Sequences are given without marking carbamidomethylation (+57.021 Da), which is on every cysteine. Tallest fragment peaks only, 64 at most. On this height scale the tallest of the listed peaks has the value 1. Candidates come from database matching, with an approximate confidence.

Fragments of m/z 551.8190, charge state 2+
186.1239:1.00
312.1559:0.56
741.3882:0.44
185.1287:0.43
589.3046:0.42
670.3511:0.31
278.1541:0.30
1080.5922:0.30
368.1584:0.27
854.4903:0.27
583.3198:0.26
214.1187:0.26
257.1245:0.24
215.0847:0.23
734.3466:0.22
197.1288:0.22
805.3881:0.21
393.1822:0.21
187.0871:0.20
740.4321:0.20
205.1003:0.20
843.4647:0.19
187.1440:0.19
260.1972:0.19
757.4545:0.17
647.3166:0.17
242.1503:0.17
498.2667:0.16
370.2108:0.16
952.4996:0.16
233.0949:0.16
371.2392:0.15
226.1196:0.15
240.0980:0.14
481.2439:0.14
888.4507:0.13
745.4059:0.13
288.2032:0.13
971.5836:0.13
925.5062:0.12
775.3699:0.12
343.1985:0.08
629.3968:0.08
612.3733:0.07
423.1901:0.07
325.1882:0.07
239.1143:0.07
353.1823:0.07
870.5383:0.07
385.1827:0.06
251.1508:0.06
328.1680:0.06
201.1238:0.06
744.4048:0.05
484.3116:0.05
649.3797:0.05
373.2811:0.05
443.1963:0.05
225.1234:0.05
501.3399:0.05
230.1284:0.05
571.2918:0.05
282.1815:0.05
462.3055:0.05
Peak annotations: 260.20 y2+, 373.28 y3+, 501.34 y4+, 629.40 y5+, 757.45 y6+, 870.54 y7+, 971.58 y8+, 233.09 b2+, 484.31 y4-NH3+, 612.37 y5-NH3+, 740.43 y6-NH3+, 215.08 b2-H2O+, 328.17 b3-H2O+, 205.10 a2+
Sequence: MTLQQQIIK (confidence 0.99)
Theoretical neutral mass: 1101.6216 Da
Explained intensity: 15%
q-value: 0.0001
Precursor neutral mass: 1101.623 Da

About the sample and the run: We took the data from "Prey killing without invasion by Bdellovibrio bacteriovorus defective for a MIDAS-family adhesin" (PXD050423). Experimental condition: organism: Escherichia coli prey with Bdellovibrio bacteriovorus predator; strain: B. bacteriovorus HD100 Δbd0875 on E. coli S17-1; material: empty bdelloplasts enriched by Percoll gradient; genotype: predator deletion of bd0875 (MIDAS adhesin). Proteolytic enzyme: trypsin. Instrument: Q Exactive (fragmentation by HCD).